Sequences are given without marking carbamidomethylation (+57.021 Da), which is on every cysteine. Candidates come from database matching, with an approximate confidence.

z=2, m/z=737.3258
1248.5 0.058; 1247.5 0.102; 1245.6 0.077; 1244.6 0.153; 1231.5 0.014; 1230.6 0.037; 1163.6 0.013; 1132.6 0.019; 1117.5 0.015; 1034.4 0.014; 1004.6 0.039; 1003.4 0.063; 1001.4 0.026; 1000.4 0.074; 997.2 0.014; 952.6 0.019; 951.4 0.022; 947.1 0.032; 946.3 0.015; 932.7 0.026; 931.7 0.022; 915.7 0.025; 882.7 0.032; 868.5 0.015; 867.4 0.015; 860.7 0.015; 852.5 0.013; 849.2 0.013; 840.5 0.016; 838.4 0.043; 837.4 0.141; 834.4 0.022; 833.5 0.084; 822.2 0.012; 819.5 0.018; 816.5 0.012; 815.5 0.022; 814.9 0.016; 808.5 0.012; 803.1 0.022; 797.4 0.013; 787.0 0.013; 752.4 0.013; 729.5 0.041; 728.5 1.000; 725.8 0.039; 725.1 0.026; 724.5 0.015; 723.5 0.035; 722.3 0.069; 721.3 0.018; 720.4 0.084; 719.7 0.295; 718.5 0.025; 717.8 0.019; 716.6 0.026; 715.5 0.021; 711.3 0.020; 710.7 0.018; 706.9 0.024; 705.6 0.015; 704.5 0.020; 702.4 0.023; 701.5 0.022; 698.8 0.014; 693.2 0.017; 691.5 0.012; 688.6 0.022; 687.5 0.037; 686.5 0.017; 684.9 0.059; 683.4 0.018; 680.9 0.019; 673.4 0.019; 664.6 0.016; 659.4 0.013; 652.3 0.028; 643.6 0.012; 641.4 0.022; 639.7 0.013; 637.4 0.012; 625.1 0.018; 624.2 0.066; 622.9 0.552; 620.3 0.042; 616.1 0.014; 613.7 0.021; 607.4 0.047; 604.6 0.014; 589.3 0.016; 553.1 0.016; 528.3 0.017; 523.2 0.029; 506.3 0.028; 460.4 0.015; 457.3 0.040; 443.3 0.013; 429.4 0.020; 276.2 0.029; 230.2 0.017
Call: QTPFYDDTTETR (confidence 0.99)
Mods: none | Molecular formula: C63H92N16O25 | Precursor error: -3.3 ppm | Cleavages seen: 7 of 11 | Stretches of unproven order: Q1-T2, P3-F4, T9-E10, T11-R12
Matched peaks: y2 (276.2) | b4-NH3 (457.3) | y4 (506.3) | y5 (607.4) | b5-NH3 (620.3) | y10²⁺ (622.9) | y6 (722.3) | y6 iso1 (723.5) | parent-H2O²⁺ (728.5) | y7 (837.4) | y7 iso1 (838.4) | b8-NH3 (951.4) | y8 (1000.4) | y8 iso1 (1001.4) | y10 (1244.6) | y10 iso1 (1245.6)

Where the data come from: Source species: Magallana gigas. The sample: material: gill mitochondria; extract: phosphoprotein-enriched mitochondrial proteins. The proteins underwent trypsin digestion. The fragment scans are low resolution (about ±0.5 m/z).